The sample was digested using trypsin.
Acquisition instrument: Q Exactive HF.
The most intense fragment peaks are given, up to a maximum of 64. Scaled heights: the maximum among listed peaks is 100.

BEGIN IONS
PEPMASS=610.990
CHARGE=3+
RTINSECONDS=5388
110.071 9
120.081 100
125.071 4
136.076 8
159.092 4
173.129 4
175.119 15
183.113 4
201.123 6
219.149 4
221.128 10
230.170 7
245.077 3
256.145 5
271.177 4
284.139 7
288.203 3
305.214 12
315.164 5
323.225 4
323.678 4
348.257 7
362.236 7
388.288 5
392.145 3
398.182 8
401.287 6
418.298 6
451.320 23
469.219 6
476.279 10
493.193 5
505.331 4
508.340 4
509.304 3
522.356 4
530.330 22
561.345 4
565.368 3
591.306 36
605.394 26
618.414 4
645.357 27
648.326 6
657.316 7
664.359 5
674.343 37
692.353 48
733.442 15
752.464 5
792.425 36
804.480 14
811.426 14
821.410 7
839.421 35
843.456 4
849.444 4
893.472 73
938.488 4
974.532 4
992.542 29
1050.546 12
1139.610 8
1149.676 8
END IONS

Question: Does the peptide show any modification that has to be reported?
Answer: Yes, record a TMTpro tag on the N-terminus.

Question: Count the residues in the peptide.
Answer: Its length is 13 residues.

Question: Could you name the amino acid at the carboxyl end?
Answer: R (arginine).

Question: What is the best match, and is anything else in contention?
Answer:
* (+304.21)-GNDTFVTFDEILR (99%)

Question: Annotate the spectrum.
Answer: 120.081 imm(F), 893.472 y7, 692.353 b4, 674.343 b4-H2O, 792.425 y6, 591.306 b3, 839.421 b5, 992.542 y8, 645.357 y5, 530.330 y4, 175.119 y1, 811.426 a5, 305.214 tag ion, 476.279 b2, 1139.610 y9, 362.236 b1, 821.410 b5-H2O, 201.123 internal VT, 401.287 y3, 664.359 a4, 493.193 internal TFDE, 173.129 internal VT-CO, 271.177 y2-NH3, 938.488 b6, 974.532 y8-H2O, 183.113 internal VT-H2O, 245.077 internal DE, 392.145 internal FDE, 288.203 y2

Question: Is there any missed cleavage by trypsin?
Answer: No.

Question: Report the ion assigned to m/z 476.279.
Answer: The signal at m/z 476.279 is annotated b2: the first 2 residues (GN), charge 1+.

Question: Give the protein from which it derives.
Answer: Double-strand break repair protein MRE11 (Mre11, Q9JIM0), residues 33 to 45.

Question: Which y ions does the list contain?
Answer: y1, y2, y3, y4, y5, y6, y7, y8 and y9.